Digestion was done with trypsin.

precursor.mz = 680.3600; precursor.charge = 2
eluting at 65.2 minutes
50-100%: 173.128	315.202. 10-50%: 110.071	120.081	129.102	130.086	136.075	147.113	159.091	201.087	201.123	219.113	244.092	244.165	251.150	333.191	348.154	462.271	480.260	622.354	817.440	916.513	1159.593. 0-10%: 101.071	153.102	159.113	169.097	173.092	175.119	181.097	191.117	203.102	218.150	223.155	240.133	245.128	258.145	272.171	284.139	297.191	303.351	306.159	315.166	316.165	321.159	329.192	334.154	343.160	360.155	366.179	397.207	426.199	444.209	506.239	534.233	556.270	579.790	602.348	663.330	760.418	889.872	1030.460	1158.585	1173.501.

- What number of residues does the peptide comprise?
  15 residues.

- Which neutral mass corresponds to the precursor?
  1358.705 Da, from (m/z − 1.00728) × 2.

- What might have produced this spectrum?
  TVGGEVGSASSLAPK 99%

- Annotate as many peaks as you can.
  y1-18 129.102, y1-17 130.086, y1 147.113, int(AP) 169.097, a2 173.128, b2 201.123, b3-18 240.133, int(GGE) 244.092, y2 244.165, b3 258.145, y3-18 297.191, b4 315.166, y3 315.202, int(VGGE) 343.160, b5-18 426.199, b5 444.209, y6 602.348, y8 760.418, y9 817.440, y10 916.513, y13 1159.593

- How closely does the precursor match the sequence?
  Referenced to the computed m/z of 680.3594, the error is +0.9 ppm.

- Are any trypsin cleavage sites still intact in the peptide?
  Missed sites: 0.